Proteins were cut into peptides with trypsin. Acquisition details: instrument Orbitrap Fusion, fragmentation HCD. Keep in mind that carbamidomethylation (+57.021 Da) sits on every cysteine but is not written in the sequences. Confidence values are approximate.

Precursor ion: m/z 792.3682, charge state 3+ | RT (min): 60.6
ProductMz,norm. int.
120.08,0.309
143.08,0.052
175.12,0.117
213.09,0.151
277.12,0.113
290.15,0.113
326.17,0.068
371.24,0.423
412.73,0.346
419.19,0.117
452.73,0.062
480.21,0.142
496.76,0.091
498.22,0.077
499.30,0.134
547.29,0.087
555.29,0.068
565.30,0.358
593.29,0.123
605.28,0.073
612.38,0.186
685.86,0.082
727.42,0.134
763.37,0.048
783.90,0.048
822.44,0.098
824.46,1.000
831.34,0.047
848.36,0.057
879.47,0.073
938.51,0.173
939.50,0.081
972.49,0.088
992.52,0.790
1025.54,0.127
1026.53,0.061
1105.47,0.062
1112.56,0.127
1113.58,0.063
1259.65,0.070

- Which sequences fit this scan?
  AAFEWNEEGAGTSSNPDLQPVR
Estimated confidence: 0.99

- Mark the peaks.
  175.12 -> y1 +R; 371.24 -> y3 +PV; 499.30 -> y4 +Q; 612.38 -> y5 +L; 727.42 -> y6 +D; 824.46 -> y7 +P; 412.73 -> y7++; 938.51 -> y8 +N; 1025.54 -> y9 +S; 1112.56 -> y10 +S; 143.08 -> b2 +AA; 290.15 -> b3 +F; 419.19 -> b4 +E; 605.28 -> b5 +W; 848.36 -> b7 +NE; 1105.47 -> b10 +EGA; 213.09 -> internal-PD; 277.12 -> internal-FE; 326.17 -> internal-PDL; 120.08 -> F immonium

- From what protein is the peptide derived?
  Alpha-2 antiplasmin (Serpinf1, Q68G45), residues 360 to 381.

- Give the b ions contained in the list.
  b2, b3, b4, b5, b7 and b10.

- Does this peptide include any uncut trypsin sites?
  None.

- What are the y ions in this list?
  y1, y3, y4, y5, y6, y7, y8, y9 and y10.